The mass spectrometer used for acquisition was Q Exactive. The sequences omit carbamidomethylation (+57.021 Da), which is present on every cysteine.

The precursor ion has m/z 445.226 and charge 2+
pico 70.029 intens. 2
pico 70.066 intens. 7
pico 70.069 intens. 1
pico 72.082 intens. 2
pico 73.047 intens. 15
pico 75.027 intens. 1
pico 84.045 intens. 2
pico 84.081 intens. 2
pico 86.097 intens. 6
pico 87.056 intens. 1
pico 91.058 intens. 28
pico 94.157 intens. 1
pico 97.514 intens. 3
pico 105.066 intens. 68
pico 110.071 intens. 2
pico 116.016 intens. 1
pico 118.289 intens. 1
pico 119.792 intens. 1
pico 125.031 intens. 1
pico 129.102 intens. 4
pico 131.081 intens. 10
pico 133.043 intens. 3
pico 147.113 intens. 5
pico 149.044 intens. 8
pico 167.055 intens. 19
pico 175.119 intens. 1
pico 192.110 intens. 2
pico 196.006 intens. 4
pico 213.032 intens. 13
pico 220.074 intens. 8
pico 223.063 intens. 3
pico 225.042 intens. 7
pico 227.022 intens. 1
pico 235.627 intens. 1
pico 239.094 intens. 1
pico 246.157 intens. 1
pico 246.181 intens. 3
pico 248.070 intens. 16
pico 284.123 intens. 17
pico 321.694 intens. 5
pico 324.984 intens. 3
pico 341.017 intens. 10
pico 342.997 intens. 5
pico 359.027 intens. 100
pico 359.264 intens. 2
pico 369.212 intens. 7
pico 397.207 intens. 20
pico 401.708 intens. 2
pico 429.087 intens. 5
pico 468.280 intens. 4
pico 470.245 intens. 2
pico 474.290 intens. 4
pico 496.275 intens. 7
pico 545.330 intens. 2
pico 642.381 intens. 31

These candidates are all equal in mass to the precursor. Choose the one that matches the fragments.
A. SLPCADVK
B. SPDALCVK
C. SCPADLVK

Answer: C (SCPADLVK). Matched fragment ions of the b and y series: 3 for A, 3 for B and 9 for C.

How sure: very high
Matched peaks: 642.381 y6, 248.070 b2, 220.074 a2, 70.066 Imm-P, 86.097 Imm-L/I, 147.113 y1, 321.694 y6++, 474.290 y4, 129.102 y1-H2O, 246.181 y2, 133.043 Imm-C(cam), 359.264 y3, 84.081 Imm-K-NH3, 545.330 y5, 401.708 y7++, 72.082 Imm-V